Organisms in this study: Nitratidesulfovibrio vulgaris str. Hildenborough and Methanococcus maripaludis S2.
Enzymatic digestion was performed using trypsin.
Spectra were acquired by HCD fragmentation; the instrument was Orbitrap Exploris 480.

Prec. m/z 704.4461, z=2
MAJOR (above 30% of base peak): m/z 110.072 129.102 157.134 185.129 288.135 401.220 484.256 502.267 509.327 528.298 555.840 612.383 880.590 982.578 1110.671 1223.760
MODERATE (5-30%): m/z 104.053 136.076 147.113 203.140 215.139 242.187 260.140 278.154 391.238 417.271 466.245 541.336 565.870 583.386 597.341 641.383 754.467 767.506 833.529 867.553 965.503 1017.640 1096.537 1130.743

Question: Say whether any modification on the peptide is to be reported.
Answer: No modifications to list.

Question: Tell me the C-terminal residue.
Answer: Lysine [K].

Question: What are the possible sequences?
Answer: AILKDILIHLMK
Match confidence: confident, 99%
Other contenders: none

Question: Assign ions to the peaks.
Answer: imm(M) = 104.053, imm(H) = 110.072, y1-H2O = 129.102, y1 = 147.113, a2 = 157.134, b2 = 185.129, int LK = 242.187, y2 = 278.154, y3 = 391.238, b9(2+) = 509.327, y4 = 528.298, b5 = 541.336, y9(2+) = 555.840, b10(2+) = 565.870, y10(2+) = 612.383, y5 = 641.383, y6 = 754.467, b7 = 767.506, y7 = 867.553, b8 = 880.590, y8 = 982.578, b9 = 1017.640, y9 = 1110.671, b10 = 1130.743, y10 = 1223.760

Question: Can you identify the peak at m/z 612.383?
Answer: For m/z 612.383, the assignment is y10(2+): the last 10 residues (LKDILIHLMK), charge 2+.

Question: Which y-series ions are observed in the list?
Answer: y1, y2, y3, y4, y5, y6, y7, y8, y9 and y10.